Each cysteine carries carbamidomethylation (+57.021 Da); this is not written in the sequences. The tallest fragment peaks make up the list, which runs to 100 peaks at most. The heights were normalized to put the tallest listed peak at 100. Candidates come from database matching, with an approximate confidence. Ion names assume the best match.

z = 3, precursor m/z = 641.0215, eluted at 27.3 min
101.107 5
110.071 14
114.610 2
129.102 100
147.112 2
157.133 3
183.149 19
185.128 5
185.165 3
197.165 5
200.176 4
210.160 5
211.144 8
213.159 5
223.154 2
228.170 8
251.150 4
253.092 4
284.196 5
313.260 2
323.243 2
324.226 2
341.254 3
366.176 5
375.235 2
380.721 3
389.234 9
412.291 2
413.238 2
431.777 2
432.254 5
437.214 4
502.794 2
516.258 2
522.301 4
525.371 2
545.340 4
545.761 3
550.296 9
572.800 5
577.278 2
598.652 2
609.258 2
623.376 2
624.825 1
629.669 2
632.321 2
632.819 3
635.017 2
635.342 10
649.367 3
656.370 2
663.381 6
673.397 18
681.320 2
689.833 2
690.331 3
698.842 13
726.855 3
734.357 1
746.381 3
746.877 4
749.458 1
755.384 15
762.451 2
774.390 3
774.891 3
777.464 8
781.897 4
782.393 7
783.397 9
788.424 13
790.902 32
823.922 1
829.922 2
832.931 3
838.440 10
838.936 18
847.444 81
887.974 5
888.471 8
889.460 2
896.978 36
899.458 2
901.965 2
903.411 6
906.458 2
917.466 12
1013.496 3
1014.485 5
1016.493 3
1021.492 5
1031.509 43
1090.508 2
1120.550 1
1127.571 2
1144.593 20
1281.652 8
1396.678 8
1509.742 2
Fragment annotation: 147.112: y1 | 432.254: y3 | 545.340: y4 | 673.397: y5 | 788.424: y6 | 917.466: y7 | 1031.509: y8 | 516.258: y8²⁺ | 1144.593: y9 | 572.800: y9²⁺ | 1281.652: y10 | 1396.678: y11 | 698.842: y11²⁺ | 755.384: y12²⁺ | 790.902: y13²⁺ | 847.444: y14²⁺ | 896.978: y15²⁺ | 228.170: b2 | 341.254: b3 | 412.291: b4 | 525.371: b5 | 777.464: b7 | 389.234: b7²⁺ | 502.794: b9²⁺ | 624.825: b11²⁺ | 887.974: b15²⁺ | 129.102: y1-H2O | 656.370: y5-NH3 | 899.458: y7-H2O | 1013.496: y8-H2O | 1014.485: y8-NH3 | 1127.571: y9-NH3 | 632.321: y10-H2O²⁺ | 632.819: y10-NH3²⁺ | 689.833: y11-H2O²⁺ | 690.331: y11-NH3²⁺ | 746.381: y12-H2O²⁺ | 746.877: y12-NH3²⁺ | 781.897: y13-H2O²⁺ | 782.393: y13-NH3²⁺ | 838.440: y14-H2O²⁺ | 838.936: y14-NH3²⁺ | 888.471: y15-NH3²⁺ | 210.160: b2-H2O | 211.144: b2-NH3 | 323.243: b3-H2O | 324.226: b3-NH3 | 623.376: b6-NH3 | 380.721: b7-NH3²⁺ | 101.107: a1 | 200.176: a2 | 313.260: a3 | 635.017: prec-H2O³⁺ | 635.342: prec-NH3³⁺ | 157.133: internal-LA-CO | 185.128: internal-LA | 185.165: internal-VL-CO | 213.159: internal-VL | 223.154: internal-HL-CO | 251.150: internal-HL | 253.092: internal-DH | 284.196: internal-VLA | 366.176: internal-IDH | 413.238: internal-LAID | 437.214: internal-AIDH | 110.071: immonium H
Match: KVLAIDHLNEDQLREK
Est. probability: 99%
Close rivals: nothing close
PTMs: none
Chemical formula: C83H141N25O27
Calculated mass: 1920.0429 Da
Error: -0.1 ppm
Explained intensity: 85%
Bond coverage: 14 of 15
Protein match: Troponin T, cardiac muscle (TNNT2, P45379)
Measured neutral mass: 1920.043 Da
Order not fixed by the main ion series: R14-E15

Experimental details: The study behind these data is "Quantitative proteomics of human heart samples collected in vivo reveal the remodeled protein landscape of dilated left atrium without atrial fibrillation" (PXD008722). In terms of species, the sample is from Homo sapiens. Sample conditions: material: right atrium biopsy; clinical group: mitral valve regurgitation; fraction: 9. The proteins underwent trypsin digestion. Acquisition details: instrument Q Exactive, fragmentation HCD.